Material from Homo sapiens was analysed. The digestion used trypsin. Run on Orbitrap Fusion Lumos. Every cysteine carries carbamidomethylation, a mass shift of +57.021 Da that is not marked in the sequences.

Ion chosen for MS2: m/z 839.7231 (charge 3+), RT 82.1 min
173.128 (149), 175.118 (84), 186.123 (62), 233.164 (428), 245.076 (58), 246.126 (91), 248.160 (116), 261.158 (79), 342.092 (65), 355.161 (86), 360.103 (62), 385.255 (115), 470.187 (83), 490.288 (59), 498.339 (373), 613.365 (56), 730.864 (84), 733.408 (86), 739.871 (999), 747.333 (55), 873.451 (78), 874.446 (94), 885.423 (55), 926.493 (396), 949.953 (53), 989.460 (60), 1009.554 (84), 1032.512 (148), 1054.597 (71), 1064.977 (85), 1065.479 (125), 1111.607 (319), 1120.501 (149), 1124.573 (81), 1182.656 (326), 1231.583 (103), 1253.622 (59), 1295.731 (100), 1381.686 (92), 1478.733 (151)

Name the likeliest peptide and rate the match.
FLQDDEDDDELAGKSPEDLPLR, 0.99

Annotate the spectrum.
| m/z | ion |
|---|---|
| 233.164 | a2 |
| 926.493 | y8 |
| 498.339 | y4 |
| 1182.656 | y11 |
| 1111.607 | y10 |
| 1120.501 | y20-NH3++ |
| 1065.479 | y19++ isotope |
| 385.255 | y3 |
| 1295.731 | y12 |
| 1064.977 | y19++ |
| 175.118 | y1 |
| 261.158 | b2 |
| 1054.597 | y9 |
| 342.092 | internal DDE-H2O |
| 360.103 | internal DDE |
| 186.123 | internal GK |
| 245.076 | internal DE |
| 613.365 | y5 |
| 885.423 | y16++ |
| 949.953 | y17++ |

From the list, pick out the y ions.
y1, y3, y4, y5, y8, y9, y10, y11, y12, y16, y17 and y19.